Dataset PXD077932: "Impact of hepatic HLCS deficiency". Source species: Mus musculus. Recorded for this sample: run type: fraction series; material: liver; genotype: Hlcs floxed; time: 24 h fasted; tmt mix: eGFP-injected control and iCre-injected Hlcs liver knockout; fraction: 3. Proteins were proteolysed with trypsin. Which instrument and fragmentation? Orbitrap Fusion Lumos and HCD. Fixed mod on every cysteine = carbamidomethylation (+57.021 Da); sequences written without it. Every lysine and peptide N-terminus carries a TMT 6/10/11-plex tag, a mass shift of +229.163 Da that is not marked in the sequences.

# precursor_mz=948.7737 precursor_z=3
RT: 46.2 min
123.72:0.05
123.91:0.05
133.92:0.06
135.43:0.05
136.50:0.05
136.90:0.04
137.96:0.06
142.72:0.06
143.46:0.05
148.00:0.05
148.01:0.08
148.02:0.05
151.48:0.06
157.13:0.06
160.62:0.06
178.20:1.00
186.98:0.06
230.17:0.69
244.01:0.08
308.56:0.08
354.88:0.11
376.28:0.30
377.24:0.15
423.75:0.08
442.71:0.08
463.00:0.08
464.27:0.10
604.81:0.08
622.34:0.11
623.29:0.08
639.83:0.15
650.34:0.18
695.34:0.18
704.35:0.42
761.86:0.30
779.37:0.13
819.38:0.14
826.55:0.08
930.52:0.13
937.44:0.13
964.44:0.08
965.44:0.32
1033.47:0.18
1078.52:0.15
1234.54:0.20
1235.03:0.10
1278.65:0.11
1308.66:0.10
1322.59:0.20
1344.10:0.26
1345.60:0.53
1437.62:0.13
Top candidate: FSGEEGEIEDDESGTENREEK [almost certain]
Modified residues: only the fixed ones | Molecular formula: C111[13C]8H184N28[15N]2O50 | Calculated mass: 2843.2987 Da | Precursor mass error: +0.2 ppm | Taxon: Mus musculus | Measured neutral mass: 2843.299 Da | Order taken from the database: G3-E4, G6-E7, S13-E20
Peak annotations:
123.72:0.05 ?
123.91:0.05 ?
133.92:0.06 ?
135.43:0.05 ?
136.50:0.05 ?
136.90:0.04 ?
137.96:0.06 ?
142.72:0.06 ?
143.46:0.05 ?
148.00:0.05 ?
148.01:0.08 ?
148.02:0.05 ?
151.48:0.06 ?
157.13:0.06 ?
160.62:0.06 ?
178.20:1.00 ?
186.98:0.06 ?
230.17:0.69 whole tag
244.01:0.08 ?
308.56:0.08 ?
354.88:0.11 ?
376.28:0.30 y1
377.24:0.15 b1
423.75:0.08 ?
442.71:0.08 ?
463.00:0.08 ?
464.27:0.10 b2
604.81:0.08 ?
622.34:0.11 a4
623.29:0.08 ?
639.83:0.15 y9++
650.34:0.18 b4
695.34:0.18 y10-H2O++
704.35:0.42 y10++
761.86:0.30 y11++
779.37:0.13 b5
819.38:0.14 y12++
826.55:0.08 ?
930.52:0.13 ?
937.44:0.13 a7
964.44:0.08 ?
965.44:0.32 b7
1033.47:0.18 y16++
1078.52:0.15 b8
1234.54:0.20 y20++
1235.03:0.10 b20++
1278.65:0.11 y9
1308.66:0.10 ?
1322.59:0.20 b10
1344.10:0.26 ?
1345.60:0.53 ?
1437.62:0.13 b11